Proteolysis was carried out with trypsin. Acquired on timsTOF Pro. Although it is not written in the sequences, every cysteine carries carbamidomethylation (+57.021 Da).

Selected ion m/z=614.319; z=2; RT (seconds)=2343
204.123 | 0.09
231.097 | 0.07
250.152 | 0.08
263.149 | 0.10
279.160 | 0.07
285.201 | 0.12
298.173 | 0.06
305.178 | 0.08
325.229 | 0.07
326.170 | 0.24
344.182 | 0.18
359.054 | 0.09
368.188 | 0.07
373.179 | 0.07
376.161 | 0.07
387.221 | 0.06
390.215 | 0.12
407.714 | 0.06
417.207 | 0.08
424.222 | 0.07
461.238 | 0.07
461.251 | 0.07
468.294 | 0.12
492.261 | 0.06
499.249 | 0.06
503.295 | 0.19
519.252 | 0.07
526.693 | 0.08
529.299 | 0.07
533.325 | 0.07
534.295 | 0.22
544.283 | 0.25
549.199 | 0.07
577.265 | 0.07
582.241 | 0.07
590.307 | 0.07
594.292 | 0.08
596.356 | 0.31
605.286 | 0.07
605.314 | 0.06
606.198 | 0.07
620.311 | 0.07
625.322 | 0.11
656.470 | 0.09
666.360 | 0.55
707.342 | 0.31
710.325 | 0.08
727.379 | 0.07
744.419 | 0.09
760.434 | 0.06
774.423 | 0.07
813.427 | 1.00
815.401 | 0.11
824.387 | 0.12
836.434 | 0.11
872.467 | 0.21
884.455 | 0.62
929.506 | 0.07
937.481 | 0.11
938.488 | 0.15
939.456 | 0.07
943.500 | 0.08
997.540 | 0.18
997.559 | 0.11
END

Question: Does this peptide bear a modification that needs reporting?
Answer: Negative.

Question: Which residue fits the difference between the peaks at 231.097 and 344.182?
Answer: The residue matching the gap of 113.085 is leucine or isoleucine (L/I), residue mass 113.084.

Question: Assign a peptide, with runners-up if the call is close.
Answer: ETLAFYLQSR
Estimated probability: 99%

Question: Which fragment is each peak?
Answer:
b2 231.097
b3-H2O 326.170
b3 344.182
y3-NH3 373.179
y3 390.215
int. FYL 424.222
y4 503.295
b5-H2O 544.283
precursor-H2O++ 605.314
y5 666.360
b6-H2O 707.342
y6 813.427
y7 884.455
y8 997.540

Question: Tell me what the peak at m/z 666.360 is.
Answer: m/z 666.360, ion y5, the last 5 residues (YLQSR), charge 1+.

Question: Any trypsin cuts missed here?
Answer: Missed cleavages: none.